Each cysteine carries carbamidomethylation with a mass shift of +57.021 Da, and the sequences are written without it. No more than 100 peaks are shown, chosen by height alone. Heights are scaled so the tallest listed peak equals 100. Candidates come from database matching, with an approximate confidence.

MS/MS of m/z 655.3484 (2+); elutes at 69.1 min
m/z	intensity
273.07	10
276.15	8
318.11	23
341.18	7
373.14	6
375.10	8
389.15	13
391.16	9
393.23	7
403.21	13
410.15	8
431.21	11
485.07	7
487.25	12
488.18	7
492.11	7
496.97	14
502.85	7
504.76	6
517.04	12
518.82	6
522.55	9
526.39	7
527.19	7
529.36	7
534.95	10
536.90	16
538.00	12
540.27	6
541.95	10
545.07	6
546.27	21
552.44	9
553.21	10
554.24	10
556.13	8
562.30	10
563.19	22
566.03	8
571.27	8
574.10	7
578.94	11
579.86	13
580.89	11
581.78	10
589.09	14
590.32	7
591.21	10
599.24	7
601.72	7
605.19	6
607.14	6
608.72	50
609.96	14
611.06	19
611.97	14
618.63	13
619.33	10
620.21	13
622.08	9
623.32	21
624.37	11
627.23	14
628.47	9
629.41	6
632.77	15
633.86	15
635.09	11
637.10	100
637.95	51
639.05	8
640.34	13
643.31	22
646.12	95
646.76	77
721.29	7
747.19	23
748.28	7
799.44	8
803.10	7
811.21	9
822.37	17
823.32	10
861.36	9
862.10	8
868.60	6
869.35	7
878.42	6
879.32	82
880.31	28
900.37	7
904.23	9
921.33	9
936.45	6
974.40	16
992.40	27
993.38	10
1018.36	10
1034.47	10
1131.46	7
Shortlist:
* FAVIGTNW[+31.9898]ITR [90%]
Chemical formula: C60H92N16O17 | Precursor mass error: -0.3 ppm | Matched intensity: 29% | Cleavages seen: 8 of 10 | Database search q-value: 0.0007 | Species: Escherichia coli | Observed mass: 1308.682 Da | Stretches of unproven order: F1-A2, T10-R11
Ions assigned: 276.15: y2, 318.11: b3, 389.15: y3, 403.21: a4, 431.21: b4, 546.27: y9++, 571.27: b6-H2O, 607.14: y4, 646.12: precursor-H2O++, 721.29: y5, 822.37: y6, 823.32: y6 iso1, 861.36: y7-H2O, 879.32: y7, 880.31: y7 iso1, 921.33: b8, 974.40: y8-H2O, 992.40: y8, 993.38: y8 iso1, 1034.47: b9

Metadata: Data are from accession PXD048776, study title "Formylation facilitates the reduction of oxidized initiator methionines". The sample under study is from Escherichia coli. The enzyme used for digestion was trypsin. Fragmentation mode: CID. MS2 resolution: low (0.5 m/z tolerance).